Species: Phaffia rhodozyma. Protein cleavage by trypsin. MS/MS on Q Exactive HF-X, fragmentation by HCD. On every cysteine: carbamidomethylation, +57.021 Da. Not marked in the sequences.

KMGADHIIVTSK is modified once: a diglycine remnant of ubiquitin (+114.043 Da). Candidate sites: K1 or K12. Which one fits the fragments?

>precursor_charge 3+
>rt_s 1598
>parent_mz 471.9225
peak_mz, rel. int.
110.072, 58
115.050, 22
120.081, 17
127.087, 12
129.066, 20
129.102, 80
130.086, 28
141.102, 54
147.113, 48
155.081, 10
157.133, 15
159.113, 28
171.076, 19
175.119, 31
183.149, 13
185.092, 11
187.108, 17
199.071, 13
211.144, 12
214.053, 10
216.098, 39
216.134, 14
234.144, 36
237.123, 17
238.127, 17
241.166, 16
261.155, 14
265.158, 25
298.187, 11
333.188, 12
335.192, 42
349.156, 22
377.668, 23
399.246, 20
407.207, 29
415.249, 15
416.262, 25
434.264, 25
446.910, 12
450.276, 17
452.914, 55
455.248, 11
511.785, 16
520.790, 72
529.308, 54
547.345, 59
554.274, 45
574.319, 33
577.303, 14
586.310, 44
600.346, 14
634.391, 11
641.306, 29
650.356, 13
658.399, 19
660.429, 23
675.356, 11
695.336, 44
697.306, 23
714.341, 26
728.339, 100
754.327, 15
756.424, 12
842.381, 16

Assigned site K1: K(gg)MGADHIIVTSK. Fits K1, not K12: y1 at 147.113, y10^2+ at 520.790 and y5 at 547.345.

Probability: 0.99
Assignments:
imm. H: 110.072
y1-H2O: 129.102
y1-NH3: 130.086
y1: 147.113
y2-H2O: 216.134
y2: 234.144
y3: 335.192
b6^2+: 377.668
y7^2+: 399.246
y4: 434.264
y10-H2O^2+: 511.785
y10^2+: 520.790
y5: 547.345
y11-H2O^2+: 577.303
y11^2+: 586.310
y6: 660.429
b6: 754.327
Probable second peptide in the scan: TNSSFMTR/2 at m/z 472.22, with y1 175.119, b2 216.098, y3 407.207, y4 554.274, y5 641.306, y6 728.339, y7 842.381